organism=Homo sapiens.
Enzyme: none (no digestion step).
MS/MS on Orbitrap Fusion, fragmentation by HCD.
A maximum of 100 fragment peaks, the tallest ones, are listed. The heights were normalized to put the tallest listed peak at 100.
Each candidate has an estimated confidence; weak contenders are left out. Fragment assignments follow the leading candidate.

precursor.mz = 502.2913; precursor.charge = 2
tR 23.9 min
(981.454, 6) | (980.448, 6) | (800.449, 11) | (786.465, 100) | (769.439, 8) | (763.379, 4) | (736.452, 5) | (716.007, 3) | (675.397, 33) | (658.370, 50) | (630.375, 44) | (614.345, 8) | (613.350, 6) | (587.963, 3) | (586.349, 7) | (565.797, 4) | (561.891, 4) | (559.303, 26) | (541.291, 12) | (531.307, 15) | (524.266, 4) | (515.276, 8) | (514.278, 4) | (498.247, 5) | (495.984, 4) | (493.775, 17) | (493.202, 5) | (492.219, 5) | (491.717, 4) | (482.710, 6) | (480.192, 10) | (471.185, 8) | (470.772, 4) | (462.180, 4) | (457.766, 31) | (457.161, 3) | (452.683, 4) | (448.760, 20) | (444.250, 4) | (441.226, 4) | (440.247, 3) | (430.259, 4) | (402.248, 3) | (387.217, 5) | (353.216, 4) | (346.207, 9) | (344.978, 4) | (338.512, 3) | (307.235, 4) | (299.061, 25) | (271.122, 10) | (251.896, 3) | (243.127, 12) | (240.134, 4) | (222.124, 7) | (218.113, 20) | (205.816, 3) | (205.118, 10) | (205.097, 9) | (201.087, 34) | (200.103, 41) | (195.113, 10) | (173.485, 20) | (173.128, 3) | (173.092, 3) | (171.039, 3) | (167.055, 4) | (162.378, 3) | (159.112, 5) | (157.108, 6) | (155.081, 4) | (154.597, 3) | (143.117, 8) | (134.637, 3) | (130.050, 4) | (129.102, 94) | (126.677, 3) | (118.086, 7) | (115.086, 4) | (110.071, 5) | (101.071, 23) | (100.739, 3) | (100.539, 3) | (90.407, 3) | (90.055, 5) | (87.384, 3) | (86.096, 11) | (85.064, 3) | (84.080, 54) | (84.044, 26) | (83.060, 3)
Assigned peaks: 90.055 (y1 +A), 218.113 (y2 +Q), 346.207 (y3 +K), 387.217 (b3 +RMV), 559.303 (b5 +AT), 658.370 (b6 +V), 786.465 (b7 +K), 457.766 (b8++ +Q), 200.103 (y2-H2O), 201.087 (y2-NH3), 271.122 (b2-NH3), 440.247 (b4-H2O), 441.226 (b4-NH3), 541.291 (b5-H2O), 769.439 (b7-NH3), 448.760 (b8-H2O++), 531.307 (a5), 630.375 (a6), 493.775 (prec-NH3++), 84.044 (Q-NH3 immonium), 84.080 (K-NH3 immonium), 101.071 (Q immonium)
Candidate: RMVATVKQA
Estimated probability: 0.98
PTMs: none
Molecular formula: C42H78N14O12S
Share of listed intensity explained: 53%
Bonds covered: 5 of 8
Source protein: Protein-lysine N-trimethyltransferase SMYD5 (SMYD5, Q6GMV2)
Species: Homo sapiens